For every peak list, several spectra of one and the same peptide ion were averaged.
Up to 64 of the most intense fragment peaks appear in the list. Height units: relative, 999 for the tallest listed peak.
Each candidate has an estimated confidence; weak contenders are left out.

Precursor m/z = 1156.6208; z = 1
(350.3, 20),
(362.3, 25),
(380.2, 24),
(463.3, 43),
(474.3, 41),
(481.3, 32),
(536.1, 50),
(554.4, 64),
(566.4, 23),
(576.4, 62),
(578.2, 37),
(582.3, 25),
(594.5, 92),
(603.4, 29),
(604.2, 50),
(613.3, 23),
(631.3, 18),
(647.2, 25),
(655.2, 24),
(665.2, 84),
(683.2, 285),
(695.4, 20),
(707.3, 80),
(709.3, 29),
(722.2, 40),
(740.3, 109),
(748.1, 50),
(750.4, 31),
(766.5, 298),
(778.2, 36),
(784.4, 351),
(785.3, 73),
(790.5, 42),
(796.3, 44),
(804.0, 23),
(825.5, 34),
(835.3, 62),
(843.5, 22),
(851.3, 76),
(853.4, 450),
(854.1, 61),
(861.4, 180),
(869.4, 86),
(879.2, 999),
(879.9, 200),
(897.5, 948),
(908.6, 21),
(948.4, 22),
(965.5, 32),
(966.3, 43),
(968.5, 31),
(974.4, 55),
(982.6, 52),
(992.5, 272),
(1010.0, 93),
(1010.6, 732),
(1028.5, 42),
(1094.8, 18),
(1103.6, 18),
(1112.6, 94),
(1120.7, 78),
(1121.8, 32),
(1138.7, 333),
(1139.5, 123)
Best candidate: TSDIHETIIK
Estimated probability: 99%
Chemical formula: C50H85N13O18; Bond coverage: 6 of 9; Taxon: Escherichia coli
Matched peaks: 740.3 -> y6, 853.4 -> y7, 683.2 -> b6, 784.4 -> b7, 897.5 -> b8, 1010.6 -> b9, 665.2 -> b6-H2O, 766.5 -> b7-H2O, 879.2 -> b8-H2O, 992.5 -> b9-H2O, 869.4 -> a8, 1138.7 -> prec-H2O, 785.3 -> b7 isotope

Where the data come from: Species of origin: Escherichia coli. Fragmentation was carried out by CID. Expect fragment mass errors of up to 0.5 m/z.